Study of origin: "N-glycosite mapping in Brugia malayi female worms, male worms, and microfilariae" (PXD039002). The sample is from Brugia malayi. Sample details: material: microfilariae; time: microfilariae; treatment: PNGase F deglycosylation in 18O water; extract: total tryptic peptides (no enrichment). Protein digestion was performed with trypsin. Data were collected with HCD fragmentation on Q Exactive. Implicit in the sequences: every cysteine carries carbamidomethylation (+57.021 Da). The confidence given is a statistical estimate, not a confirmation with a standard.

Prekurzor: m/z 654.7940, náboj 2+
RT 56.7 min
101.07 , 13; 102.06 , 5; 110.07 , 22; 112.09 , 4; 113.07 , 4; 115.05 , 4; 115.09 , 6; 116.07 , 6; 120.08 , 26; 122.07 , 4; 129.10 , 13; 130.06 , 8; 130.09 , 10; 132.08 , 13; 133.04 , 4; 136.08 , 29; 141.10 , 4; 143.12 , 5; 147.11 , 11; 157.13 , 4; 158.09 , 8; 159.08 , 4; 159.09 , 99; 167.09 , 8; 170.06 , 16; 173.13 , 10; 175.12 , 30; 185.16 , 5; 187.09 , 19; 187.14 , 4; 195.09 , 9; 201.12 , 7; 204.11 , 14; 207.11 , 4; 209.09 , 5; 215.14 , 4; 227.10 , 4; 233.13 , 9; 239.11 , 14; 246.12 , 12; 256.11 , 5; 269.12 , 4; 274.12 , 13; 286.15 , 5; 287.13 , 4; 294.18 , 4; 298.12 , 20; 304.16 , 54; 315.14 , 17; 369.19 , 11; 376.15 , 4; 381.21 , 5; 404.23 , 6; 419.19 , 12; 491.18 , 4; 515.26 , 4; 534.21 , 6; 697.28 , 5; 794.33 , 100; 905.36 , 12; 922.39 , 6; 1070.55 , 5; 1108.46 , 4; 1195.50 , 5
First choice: ISWQPYDDER (confidence 99%)
Chemical formula: C58H81N15O20
Monoisotopic mass: 1307.5782 Da
Error: -3.7 ppm
Intensity explained: 61%
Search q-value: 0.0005
Protein match: Fibronectin type III domain containing protein (Bm4801, A0A4E9F3V9)
Location: 251-260
Precursor neutral mass: 1307.573 Da
Order not fixed by the main ion series: none
Peak labels:
mz,ion
101.07,Q immonium
102.06,E immonium
112.09,R-17 immonium
136.08,Y immonium
158.09,y1-17
159.09,W immonium
173.13,a2
175.12,y1
201.12,b2
246.12,internal SW-28
256.11,internal SW-18
274.12,internal SW
286.15,y2-18
287.13,y2-17
304.16,y2
315.14,internal WQ
369.19,b3-18
376.15,internal PYD
419.19,y3
491.18,internal PYDD
515.26,b4
534.21,y4
697.28,y5
794.33,y6
905.36,y7-17
922.39,y7
1108.46,y8
1195.50,y9